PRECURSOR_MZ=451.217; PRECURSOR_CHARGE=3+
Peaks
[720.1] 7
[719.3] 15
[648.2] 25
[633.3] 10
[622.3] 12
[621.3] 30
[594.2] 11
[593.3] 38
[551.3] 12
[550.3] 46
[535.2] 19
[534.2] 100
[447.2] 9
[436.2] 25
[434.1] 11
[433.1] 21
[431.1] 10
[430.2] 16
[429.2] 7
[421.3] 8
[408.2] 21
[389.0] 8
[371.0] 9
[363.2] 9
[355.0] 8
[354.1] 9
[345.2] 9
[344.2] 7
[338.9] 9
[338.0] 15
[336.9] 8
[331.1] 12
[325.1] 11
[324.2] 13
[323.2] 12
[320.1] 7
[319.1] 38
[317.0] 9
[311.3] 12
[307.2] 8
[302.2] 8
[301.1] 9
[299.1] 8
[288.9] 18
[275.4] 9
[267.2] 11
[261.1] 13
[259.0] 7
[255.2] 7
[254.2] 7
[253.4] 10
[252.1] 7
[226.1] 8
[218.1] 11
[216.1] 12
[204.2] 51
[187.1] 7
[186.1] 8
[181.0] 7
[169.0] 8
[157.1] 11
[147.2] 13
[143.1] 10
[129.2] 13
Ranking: {"S[Phospho]RPLNAVSQDGK": "99%"}
Modifications: phosphorylation on S1 | Formula: C52H91N18O22P | Explained intensity: 56% | Backbone bonds with an ion: 8 of 11 | Taxon: Mus musculus | Measured neutral mass: 1350.629 Da
Peak labels:
534.2,y_5 or b_4
204.2,y_2
550.3,b_5-98
319.1,y_3
593.3,y_11^2
621.3,b_6-98
648.2,b_5
436.2,b_4-98
430.2,y_4-17
719.3,b_6
324.2,b_2
147.2,y_1
622.3,b_6-98+i
323.2,b_3-98
311.3,b_6-98^2
551.3,b_5-98+i
633.3,y_6
301.1,y_3-18
447.2,y_4
317.0,y_6^2
226.1,b_2-98
186.1,y_2-18
429.2,y_4-18
720.1,b_6+i

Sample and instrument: Taxonomy: Mus musculus. Measurements were performed with Orbitrap Fusion Lumos as the instrument. Fragment masses are of low resolution, good to about 0.5 m/z.